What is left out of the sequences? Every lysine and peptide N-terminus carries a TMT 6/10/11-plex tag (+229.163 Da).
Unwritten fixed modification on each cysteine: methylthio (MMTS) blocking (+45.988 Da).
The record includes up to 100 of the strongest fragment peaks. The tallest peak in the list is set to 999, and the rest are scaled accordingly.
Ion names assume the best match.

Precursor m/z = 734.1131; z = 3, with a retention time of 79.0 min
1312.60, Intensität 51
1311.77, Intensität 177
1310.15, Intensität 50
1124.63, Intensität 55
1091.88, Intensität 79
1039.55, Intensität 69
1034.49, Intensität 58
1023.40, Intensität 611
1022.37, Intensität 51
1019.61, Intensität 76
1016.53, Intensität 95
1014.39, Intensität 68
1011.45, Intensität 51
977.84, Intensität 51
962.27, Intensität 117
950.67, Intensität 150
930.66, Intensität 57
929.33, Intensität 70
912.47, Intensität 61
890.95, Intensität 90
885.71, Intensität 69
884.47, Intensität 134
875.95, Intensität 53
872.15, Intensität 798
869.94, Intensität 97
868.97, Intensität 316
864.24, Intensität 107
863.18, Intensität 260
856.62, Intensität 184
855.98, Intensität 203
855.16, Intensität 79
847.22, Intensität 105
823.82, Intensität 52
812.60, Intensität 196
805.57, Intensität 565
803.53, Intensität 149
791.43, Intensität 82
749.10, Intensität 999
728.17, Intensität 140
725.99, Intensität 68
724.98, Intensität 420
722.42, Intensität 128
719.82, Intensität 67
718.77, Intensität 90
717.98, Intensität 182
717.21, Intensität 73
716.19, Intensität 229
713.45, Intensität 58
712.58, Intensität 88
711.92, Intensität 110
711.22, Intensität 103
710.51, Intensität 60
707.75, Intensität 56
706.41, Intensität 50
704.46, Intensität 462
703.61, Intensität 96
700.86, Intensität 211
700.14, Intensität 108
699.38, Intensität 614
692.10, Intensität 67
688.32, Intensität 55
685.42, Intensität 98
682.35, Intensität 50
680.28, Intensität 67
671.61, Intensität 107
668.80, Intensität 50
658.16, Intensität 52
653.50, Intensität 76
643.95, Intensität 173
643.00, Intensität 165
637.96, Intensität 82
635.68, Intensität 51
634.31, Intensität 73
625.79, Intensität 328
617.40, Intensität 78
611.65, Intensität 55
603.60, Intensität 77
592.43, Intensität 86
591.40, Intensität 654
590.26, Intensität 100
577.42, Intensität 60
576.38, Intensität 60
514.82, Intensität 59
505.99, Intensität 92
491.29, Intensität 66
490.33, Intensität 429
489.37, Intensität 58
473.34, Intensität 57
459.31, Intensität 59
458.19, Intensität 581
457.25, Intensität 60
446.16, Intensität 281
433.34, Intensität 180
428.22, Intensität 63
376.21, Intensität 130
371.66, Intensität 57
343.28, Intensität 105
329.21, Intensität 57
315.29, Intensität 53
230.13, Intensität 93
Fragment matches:
376.21	y1
433.34	y2
490.33	y3
591.40	y4
704.46	y5
803.53	y6
950.67	y7
872.15	y14^2+
343.28	b1
458.19	b2
590.26	b8^2+
625.79	b9^2+
699.38	b10^2+
749.10	b11^2+
805.57	b12^2+
855.98	b13^2+
884.47	b14^2+
473.34	y3-NH3
671.61	y11-H2O^2+
863.18	y14-H2O^2+
847.22	b13-H2O^2+
315.29	a1
728.17	p-H2O^3+
459.31	b2 isotope
491.29	y3 isotope
592.43	y4 isotope
Ranked matches:
- LDQRVPQIAFVITGGK (prob. 99%)
Modifications: only the fixed ones | Calculated mass: 2199.3145 Da | Mass error: +1.3 ppm | Intensity explained: 50% | From protein: Collagen alpha-3(VI) chain (COL6A3, P12111) | Measured neutral mass: 2199.317 Da | Order taken from the database: Q3-I8

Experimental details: The sample was obtained from Homo sapiens. Conditions of this sample: material: decellularised tumour scaffold; clinical group: myxoid liposarcoma. The sample was digested using trypsin. MS2 spectra: CID, acquired on Orbitrap Fusion. The fragment scans are low resolution (about ±0.5 m/z).